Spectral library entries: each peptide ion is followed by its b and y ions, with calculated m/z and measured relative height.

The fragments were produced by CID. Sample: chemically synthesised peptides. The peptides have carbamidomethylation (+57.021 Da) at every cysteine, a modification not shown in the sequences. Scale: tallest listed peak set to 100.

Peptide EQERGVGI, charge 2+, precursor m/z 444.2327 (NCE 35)
picco 132.102 int. 6 = y1
picco 189.123 int. 100 = y2
picco 258.108 int. 2 = b2
picco 288.192 int. 4 = y3
picco 345.213 int. 6 = y4
picco 378.685 int. 8 = b7++
picco 387.151 int. 2 = b3
picco 501.314 int. 12 = y5
picco 630.357 int. 12 = y6
picco 699.342 int. 14 = b6
picco 756.363 int. 4 = b7

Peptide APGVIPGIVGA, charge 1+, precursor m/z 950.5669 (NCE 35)
picco 325.187 int. 1 = b4
picco 438.271 int. 10 = b5
picco 513.303 int. 100 = y6
picco 592.345 int. 7 = b7
picco 626.387 int. 12 = y7
picco 705.429 int. 44 = b8
picco 782.477 int. 3 = y9
picco 804.498 int. 59 = b9
picco 861.519 int. 12 = b10
picco 879.530 int. 4 = y10

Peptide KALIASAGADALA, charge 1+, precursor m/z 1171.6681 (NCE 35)
picco 426.307 int. 1 = b4
picco 497.345 int. 4 = b5
picco 584.377 int. 3 = b6
picco 655.414 int. 13 = b7
picco 712.435 int. 3 = b8
picco 746.368 int. 1 = y9
picco 783.472 int. 9 = b9
picco 898.499 int. 25 = b10
picco 969.536 int. 30 = b11
picco 1082.620 int. 100 = b12